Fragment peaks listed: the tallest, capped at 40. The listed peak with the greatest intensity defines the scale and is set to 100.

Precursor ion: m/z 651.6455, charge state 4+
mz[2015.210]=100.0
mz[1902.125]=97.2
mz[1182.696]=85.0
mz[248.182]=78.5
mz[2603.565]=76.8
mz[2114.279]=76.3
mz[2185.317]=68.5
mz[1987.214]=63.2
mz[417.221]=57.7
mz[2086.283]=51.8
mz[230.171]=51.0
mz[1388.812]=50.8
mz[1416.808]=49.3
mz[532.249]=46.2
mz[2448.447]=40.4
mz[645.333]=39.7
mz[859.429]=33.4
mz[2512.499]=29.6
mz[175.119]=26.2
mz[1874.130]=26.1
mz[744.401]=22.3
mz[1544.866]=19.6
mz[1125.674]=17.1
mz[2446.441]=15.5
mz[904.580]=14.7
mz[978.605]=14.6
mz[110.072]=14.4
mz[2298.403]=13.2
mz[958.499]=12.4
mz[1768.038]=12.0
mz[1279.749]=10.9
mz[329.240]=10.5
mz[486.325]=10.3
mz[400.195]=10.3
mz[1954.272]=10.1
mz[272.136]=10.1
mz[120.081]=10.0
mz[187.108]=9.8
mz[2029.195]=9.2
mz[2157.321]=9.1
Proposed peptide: (tmt)-LEELK(tmt)ESILADK(tmt)SLATR (low)
Precursor neutral mass: 2602.553 Da
Identified fragments: y1 = 175.119, tag ion = 230.171, y6 = 904.580, b6-H2O = 1182.696, y15-H2O = 2114.279, precursor = 2603.565

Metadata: The biological material was derived from Homo sapiens. Sample details: strain: iPSC line with NKX2-1 GFP and SFTPC tdTomato reporters; material: iPSC-derived alveolar epithelial type 2 cells; genotype: doxycycline-inducible KRAS G12D in AAVS1; extract: whole proteome; tmt mix: doxycycline vs vehicle. The protease used was trypsin. Recorded on Q Exactive HF-X. The software merged each recognised isotope cluster into one peak at charge 1.